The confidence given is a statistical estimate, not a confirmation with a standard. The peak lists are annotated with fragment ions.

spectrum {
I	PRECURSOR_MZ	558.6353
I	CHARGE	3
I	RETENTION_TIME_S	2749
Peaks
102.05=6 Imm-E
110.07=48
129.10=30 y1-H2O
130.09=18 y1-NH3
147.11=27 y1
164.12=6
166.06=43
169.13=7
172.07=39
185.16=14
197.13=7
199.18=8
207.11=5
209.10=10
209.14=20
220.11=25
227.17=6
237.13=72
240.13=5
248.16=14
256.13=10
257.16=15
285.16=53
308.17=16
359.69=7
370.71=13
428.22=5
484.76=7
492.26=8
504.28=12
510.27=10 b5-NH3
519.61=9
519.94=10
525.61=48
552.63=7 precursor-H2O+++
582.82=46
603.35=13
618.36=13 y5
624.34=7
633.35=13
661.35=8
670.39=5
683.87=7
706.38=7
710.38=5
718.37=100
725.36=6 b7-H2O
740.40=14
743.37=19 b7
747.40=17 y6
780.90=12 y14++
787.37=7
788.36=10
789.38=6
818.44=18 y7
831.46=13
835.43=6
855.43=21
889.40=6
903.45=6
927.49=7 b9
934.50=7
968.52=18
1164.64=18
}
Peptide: IADRAESLAETVRDK
Conf.: 0.90
Modifications: none | Chemical formula: C69H120N22O26 | Calculated monoisotopic mass: 1672.8744 Da | Precursor error: +5.8 ppm | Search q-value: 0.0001 | Residues whose order the peaks leave open: A2-S7, T11-D14

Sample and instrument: Proteins were subjected to digestion with trypsin. The mass spectrometer used was Orbitrap Exploris 480, with HCD as the fragmentation method.